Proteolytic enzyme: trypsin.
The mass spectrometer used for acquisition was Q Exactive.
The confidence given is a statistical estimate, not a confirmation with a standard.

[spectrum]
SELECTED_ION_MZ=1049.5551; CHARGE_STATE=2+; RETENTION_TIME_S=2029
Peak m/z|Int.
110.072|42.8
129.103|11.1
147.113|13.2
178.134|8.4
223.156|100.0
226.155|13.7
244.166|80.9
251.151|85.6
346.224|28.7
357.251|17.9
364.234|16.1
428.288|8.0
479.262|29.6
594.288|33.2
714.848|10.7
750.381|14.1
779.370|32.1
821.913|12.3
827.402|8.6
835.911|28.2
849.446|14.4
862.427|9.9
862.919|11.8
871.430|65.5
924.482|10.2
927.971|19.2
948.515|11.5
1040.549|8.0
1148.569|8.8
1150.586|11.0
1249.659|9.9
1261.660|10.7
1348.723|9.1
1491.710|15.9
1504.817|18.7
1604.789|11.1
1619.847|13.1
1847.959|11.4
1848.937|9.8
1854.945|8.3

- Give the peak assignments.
  y(1) +K 147.11
y(2) +P 244.17
y(3) +L 357.25
y(4) +A 428.29
y(10) 1150.59
y(11) +V 1249.66
y(12) +V 1348.72
y(14) +GV 1504.82
y(15) +N[Deamidated] 1619.85
y(17) +LD 1847.96
y(17)^2 924.48
b(2) +HI 251.15
b(3) +L 364.23
b(4) +D 479.26
b(5) +N[Deamidated] 594.29
b(7) +GV 750.38
b(8) +V 849.45
b(9) +V 948.52
b(13)^2 714.85
b(14)^2 +E 779.37
b(15)^2 +L 835.91
b(16)^2 +A 871.43
b(17) +L 1854.95
b(17)^2 927.97
y(1)-18 129.10
y(2)-18 226.16
b(3)-18 346.22
b(15)-17^2 827.40
b(16)-18^2 862.43
b(16)-17^2 862.92
a(2) 223.16
prec-18^2 1040.55
Imm-H 110.07

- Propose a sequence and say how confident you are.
  HILDN[Deamidated]GVVVNHNDELALPK (confidence 99%)

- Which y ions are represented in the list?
  y1, y2, y3, y4, y10, y11, y12, y14, y15 and y17.